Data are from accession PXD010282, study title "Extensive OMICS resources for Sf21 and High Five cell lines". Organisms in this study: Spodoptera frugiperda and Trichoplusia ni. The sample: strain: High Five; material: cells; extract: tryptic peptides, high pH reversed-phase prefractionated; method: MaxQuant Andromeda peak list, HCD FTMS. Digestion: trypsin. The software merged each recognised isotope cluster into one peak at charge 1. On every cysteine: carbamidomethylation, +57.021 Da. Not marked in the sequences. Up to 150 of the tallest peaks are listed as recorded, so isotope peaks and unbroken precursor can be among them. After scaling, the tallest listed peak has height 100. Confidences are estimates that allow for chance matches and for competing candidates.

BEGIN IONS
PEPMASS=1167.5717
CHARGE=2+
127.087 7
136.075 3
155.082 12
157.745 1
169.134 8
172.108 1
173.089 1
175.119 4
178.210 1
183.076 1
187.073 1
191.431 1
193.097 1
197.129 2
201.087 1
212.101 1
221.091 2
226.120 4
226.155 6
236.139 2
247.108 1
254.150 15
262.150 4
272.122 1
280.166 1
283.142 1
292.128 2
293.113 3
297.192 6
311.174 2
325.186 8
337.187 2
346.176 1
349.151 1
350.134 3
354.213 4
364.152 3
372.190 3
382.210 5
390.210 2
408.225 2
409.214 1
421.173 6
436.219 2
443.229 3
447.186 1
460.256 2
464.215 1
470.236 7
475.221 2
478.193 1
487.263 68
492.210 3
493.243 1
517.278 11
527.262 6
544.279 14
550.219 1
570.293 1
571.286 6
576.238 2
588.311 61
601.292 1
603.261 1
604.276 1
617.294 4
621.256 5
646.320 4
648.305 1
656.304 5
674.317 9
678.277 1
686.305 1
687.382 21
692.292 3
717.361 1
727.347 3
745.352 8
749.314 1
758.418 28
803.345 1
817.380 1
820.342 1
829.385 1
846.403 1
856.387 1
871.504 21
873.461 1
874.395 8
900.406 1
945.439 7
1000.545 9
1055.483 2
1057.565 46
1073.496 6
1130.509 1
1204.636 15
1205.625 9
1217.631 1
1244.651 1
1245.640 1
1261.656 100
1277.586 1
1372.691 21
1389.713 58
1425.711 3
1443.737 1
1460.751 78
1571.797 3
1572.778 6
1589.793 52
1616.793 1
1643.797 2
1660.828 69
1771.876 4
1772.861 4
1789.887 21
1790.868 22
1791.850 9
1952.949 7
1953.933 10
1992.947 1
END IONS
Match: GPVAGYEAEAQGFGELAVTPQSR (0.99)
Modifications: none | Precursor mass error: +0.0 ppm | Intensity explained: 86% | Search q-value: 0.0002 | Protein's organism: Trichoplusia ni | Neutral mass: 2333.129 Da | Order taken from the database: G1-P2
Fragment assignments:
- 175.119: y1 +R
- 262.150: y2 +S
- 390.210: y3 +Q
- 487.263: y4 +P
- 588.311: y5 +T
- 687.382: y6 +V
- 758.418: y7 +A
- 871.504: y8 +L
- 1000.545: y9 +E
- 1057.565: y10 +G
- 1204.636: y11 +F
- 1261.656: y12 +G
- 1389.713: y13 +Q
- 1460.751: y14 +A
- 1589.793: y15 +E
- 1660.828: y16 +A
- 1789.887: y17 +E
- 1952.949: y18 +Y
- 155.082: b2 +GP
- 254.150: b3 +V
- 325.186: b4 +A
- 382.210: b5 +G
- 674.317: b7 +YE
- 745.352: b8 +A
- 874.395: b9 +E
- 945.439: b10 +A
- 1073.496: b11 +Q
- 1130.509: b12 +G
- 1277.586: b13 +F
- 470.236: y4-NH3
- 571.286: y5-NH3
- 1372.691: y13-NH3
- 1443.737: y14-NH3
- 1571.797: y15-H2O
- 1572.778: y15-NH3
- 1643.797: y16-NH3
- 1771.876: y17-H2O
- 1992.947: y19-NH3
- 236.139: b3-H2O
- 527.262: b6-H2O
- 656.304: b7-H2O
- 727.347: b8-H2O
- 856.387: b9-H2O
- 1055.483: b11-H2O
- 127.087: a2
- 226.155: a3
- 297.192: a4
- 354.213: a5
- 646.320: a7
- 717.361: a8
- 846.403: a9
- 169.134: internal PV-CO
- 183.076: internal EA-H2O
- 187.073: internal GE
- 193.097: internal GY-CO
- 197.129: internal PV
- 201.087: internal EA
- 221.091: internal GY
- 226.120: internal PQ
- 272.122: internal AEA
- 292.128: internal AGY
- 293.113: internal YE
- 350.134: internal GYE
- 364.152: internal YEA
- 421.173: internal AGYE
- 617.294: internal PVAGYE
- 136.075: Y immonium